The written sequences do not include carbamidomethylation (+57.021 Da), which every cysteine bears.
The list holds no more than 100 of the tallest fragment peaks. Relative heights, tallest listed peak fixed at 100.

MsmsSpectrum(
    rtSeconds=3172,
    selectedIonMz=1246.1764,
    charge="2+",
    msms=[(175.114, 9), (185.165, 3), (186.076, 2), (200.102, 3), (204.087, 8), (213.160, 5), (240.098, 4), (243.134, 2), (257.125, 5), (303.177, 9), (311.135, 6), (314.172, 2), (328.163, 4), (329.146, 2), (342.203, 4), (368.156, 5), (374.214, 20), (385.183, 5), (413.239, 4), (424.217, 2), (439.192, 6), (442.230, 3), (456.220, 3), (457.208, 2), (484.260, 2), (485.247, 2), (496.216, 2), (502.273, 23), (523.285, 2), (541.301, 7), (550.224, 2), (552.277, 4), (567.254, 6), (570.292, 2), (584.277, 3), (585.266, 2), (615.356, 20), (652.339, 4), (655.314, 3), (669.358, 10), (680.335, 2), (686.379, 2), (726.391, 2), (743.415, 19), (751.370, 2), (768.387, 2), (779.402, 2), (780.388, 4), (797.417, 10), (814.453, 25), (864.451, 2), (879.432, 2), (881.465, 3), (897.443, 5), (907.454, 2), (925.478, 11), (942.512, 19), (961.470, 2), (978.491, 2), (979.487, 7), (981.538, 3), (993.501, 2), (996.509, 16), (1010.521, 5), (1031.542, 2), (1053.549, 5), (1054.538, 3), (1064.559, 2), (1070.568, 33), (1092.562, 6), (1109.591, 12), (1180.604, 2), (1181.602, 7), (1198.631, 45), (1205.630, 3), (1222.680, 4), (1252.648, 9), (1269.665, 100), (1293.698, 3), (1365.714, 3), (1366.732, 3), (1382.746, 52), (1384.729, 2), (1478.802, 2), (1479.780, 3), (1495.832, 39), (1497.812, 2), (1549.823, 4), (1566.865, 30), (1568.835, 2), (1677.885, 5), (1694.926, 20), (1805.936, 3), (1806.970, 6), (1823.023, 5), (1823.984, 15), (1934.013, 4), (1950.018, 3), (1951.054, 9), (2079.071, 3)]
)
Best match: VLEAQQQQALLAQQQAQLQAQR
How sure: confident
Alternative assignments: none
PTMs: none | Explained intensity: 81% | Bonds covered: 19 of 21 | From protein: Cytoskeleton assembly control protein SLA2 (SMACR_05400, A0A8S8ZMF4) | Protein positions: 327-348 | Neutral mass: 2490.338 Da | Order not fixed by the main ion series: V1-L2, Q21-R22
What each peak is:
m/z 303.177: y2
m/z 374.214: y3
m/z 502.273: y4
m/z 615.356: y5
m/z 743.415: y6
m/z 814.453: y7
m/z 942.512: y8
m/z 1070.568: y9
m/z 1198.631: y10
m/z 1269.665: y11
m/z 1382.746: y12
m/z 1495.832: y13
m/z 1566.865: y14
m/z 1694.926: y15
m/z 1951.054: y17
m/z 213.160: b2
m/z 342.203: b3
m/z 413.239: b4
m/z 541.301: b5
m/z 669.358: b6
m/z 797.417: b7
m/z 925.478: b8
m/z 996.509: b9
m/z 1109.591: b10
m/z 1222.680: b11
m/z 1549.823: b14
m/z 1677.885: b15
m/z 484.260: y4-H2O
m/z 485.247: y4-NH3
m/z 726.391: y6-NH3
m/z 1053.549: y9-NH3
m/z 1181.602: y10-NH3
m/z 1252.648: y11-NH3
m/z 1365.714: y12-NH3
m/z 1478.802: y13-NH3
m/z 1934.013: y17-NH3
m/z 1031.542: y18-NH3++
m/z 523.285: b5-H2O
m/z 779.402: b7-H2O
m/z 780.388: b7-NH3
m/z 907.454: b8-H2O
m/z 978.491: b9-H2O
m/z 979.487: b9-NH3
m/z 1092.562: b10-NH3
m/z 185.165: a2
m/z 200.102: internal AQ
m/z 243.134: internal LE
m/z 257.125: internal QQ
m/z 311.135: internal EAQ-H2O
m/z 314.172: internal LEA
m/z 328.163: internal AQQ
m/z 329.146: internal EAQ
m/z 385.183: internal QQQ
m/z 442.230: internal LEAQ
m/z 456.220: internal AQQQ

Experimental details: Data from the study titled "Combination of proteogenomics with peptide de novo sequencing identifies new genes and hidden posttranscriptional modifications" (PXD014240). Derived from Sordaria macrospora. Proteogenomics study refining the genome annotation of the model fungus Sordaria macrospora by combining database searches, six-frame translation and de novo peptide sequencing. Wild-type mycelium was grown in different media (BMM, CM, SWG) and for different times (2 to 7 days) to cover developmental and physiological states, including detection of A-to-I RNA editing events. Experimental condition: strain: R19027 (wild type); genotype: wild type; genome: PRJNA391581; material: mycelium; time: 7 days; medium: BMM liquid medium; method: trypsin digestion, pH 8. The protease here was trypsin.